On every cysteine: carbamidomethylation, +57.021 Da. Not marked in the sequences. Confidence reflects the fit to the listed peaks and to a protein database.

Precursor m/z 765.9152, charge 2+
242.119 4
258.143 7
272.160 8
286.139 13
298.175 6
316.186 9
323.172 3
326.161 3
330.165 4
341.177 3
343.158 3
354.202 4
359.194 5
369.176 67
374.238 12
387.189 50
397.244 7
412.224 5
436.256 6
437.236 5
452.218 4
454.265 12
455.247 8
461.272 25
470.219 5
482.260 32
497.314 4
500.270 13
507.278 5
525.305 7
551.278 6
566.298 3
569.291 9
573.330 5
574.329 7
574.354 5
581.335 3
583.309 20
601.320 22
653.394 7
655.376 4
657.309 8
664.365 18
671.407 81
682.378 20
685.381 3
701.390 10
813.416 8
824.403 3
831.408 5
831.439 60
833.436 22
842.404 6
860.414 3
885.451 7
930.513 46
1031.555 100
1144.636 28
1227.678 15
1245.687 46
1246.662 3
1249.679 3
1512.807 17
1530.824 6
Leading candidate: DGITLTVCPLSNLK [confident]
Modified residues: only the fixed ones
Theoretical neutral mass: 1529.8123 Da
Share of listed intensity explained: 76%
Backbone bonds with an ion: 9 of 13
Protein's organism: Caulobacter vibrioides
Neutral mass: 1529.816 Da
Order not fixed by the main ion series: D1-I3, N12-K14
Labelled peaks:
258.143 a3
272.160 GIT internal
286.139 b3
298.175 PLS internal
316.186 TLT internal
359.194 a4
369.176 b4-H2O
374.238 y3
387.189 b4
461.272 y4
482.260 b5-H2O
500.270 b5
507.278 y9-H2O^2
525.305 PLSNL internal
574.354 y5
583.309 b6-H2O
601.320 b6
653.394 y6-H2O
671.407 y6
682.378 b7-H2O
831.439 y7
842.404 b8-H2O
860.414 b8
930.513 y8
1031.555 y9
1144.636 y10
1227.678 y11-H2O
1245.687 y11
1530.824 precursor

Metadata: The analysed material came from Caulobacter vibrioides NA1000. Experimental condition: strain: NA1000; material: whole cells. The proteins had been digested by trypsin. The measurements were made on timsTOF Pro.